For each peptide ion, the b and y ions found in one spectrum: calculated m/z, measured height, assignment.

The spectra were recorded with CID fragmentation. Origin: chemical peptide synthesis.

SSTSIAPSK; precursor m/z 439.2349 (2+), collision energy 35
147.113	11 y1+,
175.071	28 b2+,
234.145	3 y2+,
258.163	18 y5++,
276.119	9 b3+,
331.198	58 y3+,
352.203	52 y7++,
363.151	14 b4+,
395.719	9 y8++,
402.235	100 y4+,
476.235	40 b5+,
515.319	40 y5+,
547.272	30 b6+,
602.351	56 y6+,
644.325	2 b7+,
703.398	99 y7+,
731.357	7 b8+,
790.430	2 y8+

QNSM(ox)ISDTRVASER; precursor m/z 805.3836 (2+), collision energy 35
243.109	1 b2+,
304.162	1 y2+,
330.141	1 b3+,
391.194	2 y3+,
409.728	15 y7++,
462.231	3 y4+,
467.241	1 y8++,
477.176	1 b4+,
510.757	1 y9++,
525.238	1 b9++,
561.299	4 y5+,
567.299	2 y10++,
590.260	2 b5+,
640.817	2 y11++,
677.292	1 b6+,
684.333	5 y12++,
717.400	2 y6+,
741.354	100 y13++,
792.319	10 b7+,
818.448	53 y7+,
933.475	2 y8+,
1020.507	1 y9+,
1049.468	1 b9+,
1133.591	1 y10+,
1148.536	1 b10+,
1219.574	1 b11+,
1280.626	1 y11+,
1306.606	1 b12+,
1435.648	6 b13+,
1481.701	1 y13+

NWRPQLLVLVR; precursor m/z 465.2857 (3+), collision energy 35
175.119	4 y1+,
194.139	1 y3++,
229.119	1 b3++,
243.674	6 y4++,
274.187	12 y2+,
277.645	1 b4++,
300.216	6 y5++,
301.130	12 b2+,
341.675	7 b5++,
356.758	3 y6++,
387.271	61 y3+,
398.217	19 b6++,
420.787	9 y7++,
454.759	58 b7++,
469.313	2 y8++,
486.340	60 y4+,
504.293	24 b8++,
547.364	100 y9++,
554.283	1 b4+,
560.835	12 b9++,
599.424	17 y5+,
610.369	4 b10++,
640.404	21 y10++,
682.342	4 b5+,
712.508	4 y6+,
795.426	8 b6+,
840.567	1 y7+,
908.510	3 b7+,
937.619	1 y8+,
1007.578	1 b8+,
1120.663	1 b9+

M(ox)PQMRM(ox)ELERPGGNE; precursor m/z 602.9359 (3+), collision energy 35
245.095	12 b2+,
262.103	2 y2+,
315.154	1 y6++,
319.125	2 y3+,
330.651	3 b5++,
373.154	8 b3+,
376.146	6 y4+,
404.169	3 b6++,
436.217	6 y8++,
468.690	13 b7++,
473.199	20 y5+,
500.738	6 y9++,
504.194	8 b4+,
525.232	24 b8++,
574.256	9 y10++,
589.754	6 b9++,
629.300	14 y6+,
652.307	22 y11++,
660.296	3 b5+,
667.804	19 b10++,
716.331	3 b11++,
717.827	62 y12++,
744.841	7 b12++,
758.343	30 y7+,
773.352	40 b13++,
781.856	79 y13++,
807.331	2 b6+,
830.374	100 b14++,
830.383	100 y14++,
871.427	13 y8+,
936.374	2 b7+,
1000.469	3 y9+,
1049.458	1 b8+,
1147.505	1 y10+,
1178.500	1 b9+

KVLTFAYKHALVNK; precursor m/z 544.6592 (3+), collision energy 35
171.131	1 b3++,
228.171	23 b2+,
237.158	1 y4++,
261.156	5 y2+,
295.189	1 b5++,
341.206	31 y6++,
341.255	31 b3+,
360.224	4 y3+,
405.253	4 y7++,
412.239	2 b7++,
442.302	3 b4+,
473.308	8 y4+,
476.287	2 b8++,
486.785	4 y8++,
522.303	25 y9++,
580.335	5 b10++,
589.371	2 b5+,
595.838	6 y10++,
636.877	5 b11++,
646.362	21 y11++,
660.408	5 b6+,
681.404	25 y6+,
686.411	10 b12++,
702.904	96 y12++,
743.432	25 b13++,
752.438	100 y13++,
809.499	3 y7+,
823.471	7 b7+,
951.566	7 b8+,
972.562	1 y8+,
1043.600	1 y9+,
1088.625	1 b9+,
1159.662	1 b10+,
1190.668	1 y10+

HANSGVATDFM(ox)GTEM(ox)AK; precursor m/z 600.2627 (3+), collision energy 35
183.096	1 y3++,
205.593	1 b4++,
209.103	1 b2+,
218.150	5 y2+,
234.104	1 b5++,
247.618	1 y4++,
283.638	5 b6++,
298.141	1 y5++,
319.156	12 b7++,
323.146	3 b3+,
365.185	11 y3+,
369.680	13 b8++,
400.170	16 y7++,
410.178	5 b4+,
427.194	11 b9++,
467.200	9 b5+,
473.704	33 y8++,
494.228	17 y4+,
500.728	14 b10++,
531.218	18 y9++,
566.268	65 b6+,
574.245	52 b11++,
581.741	32 y10++,
595.276	3 y5+,
617.260	9 y11++,
637.305	30 b7+,
652.297	72 y6+,
653.280	29 b13++,
695.305	2 y13++,
717.801	7 b14++,
738.353	12 b8+,
791.319	100 b15++,
795.842	1 y15++,
799.332	34 y7+,
826.838	34 b16++,
853.380	28 b9+,
946.401	16 y8+,
1000.448	8 b10+,
1061.428	7 y9+,
1147.484	2 b11+,
1162.475	4 y10+,
1204.505	1 b12+,
1233.513	1 y11+,
1305.553	1 b13+,
1476.635	1 y14+

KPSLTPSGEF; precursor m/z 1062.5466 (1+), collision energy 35
313.187	1 b3+,
352.150	1 y3+,
426.271	4 b4+,
439.182	2 y4+,
527.319	84 b5+,
536.235	100 y5+,
624.372	3 b6+,
637.283	36 y6+,
711.404	10 b7+,
750.367	14 y7+,
768.425	11 b8+,
837.399	15 y8+,
897.468	84 b9+,
934.452	46 y9+

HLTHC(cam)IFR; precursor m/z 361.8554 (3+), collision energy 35
126.079	1 b2++,
161.597	1 y2++,
175.119	16 y1+,
176.603	1 b3++,
218.139	1 y3++,
245.132	51 b4++,
251.150	43 b2+,
298.155	83 y4++,
322.187	85 y2+,
325.147	45 b5++,
352.198	16 b3+,
366.684	26 y5++,
381.689	11 b6++,
417.208	60 y6++,
435.271	92 y3+,
455.224	4 b7++,
473.750	64 y7++,
489.257	38 b4+,
595.302	100 y4+,
649.287	3 b5+,
732.361	4 y5+,
762.372	1 b6+,
833.409	1 y6+,
909.440	1 b7+